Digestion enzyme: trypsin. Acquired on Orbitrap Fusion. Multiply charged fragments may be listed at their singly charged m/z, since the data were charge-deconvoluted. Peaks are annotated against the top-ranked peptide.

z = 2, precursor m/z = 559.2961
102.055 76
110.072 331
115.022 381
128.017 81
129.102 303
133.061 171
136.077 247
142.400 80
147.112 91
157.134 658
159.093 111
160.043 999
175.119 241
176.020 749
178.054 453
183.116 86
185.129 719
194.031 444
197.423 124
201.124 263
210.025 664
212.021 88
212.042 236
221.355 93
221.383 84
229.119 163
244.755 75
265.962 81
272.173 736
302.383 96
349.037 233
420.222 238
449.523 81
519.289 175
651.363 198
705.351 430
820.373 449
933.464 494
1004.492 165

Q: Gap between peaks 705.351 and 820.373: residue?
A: A difference of 115.022 is observed; it matches aspartate (D), residue mass 115.027.

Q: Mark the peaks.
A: y1 (175.12), y4 (420.22), y5 (519.29), y7 (705.35), y8 (820.37), y9 (933.46), y10 (1004.49), b2 (185.13), a2 (157.13), Imm-E (102.06)

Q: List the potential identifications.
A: IALDGEVTSGR
Reliability: 99%

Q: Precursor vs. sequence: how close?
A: Against the calculated m/z of 559.2960, the error is +0.1 ppm.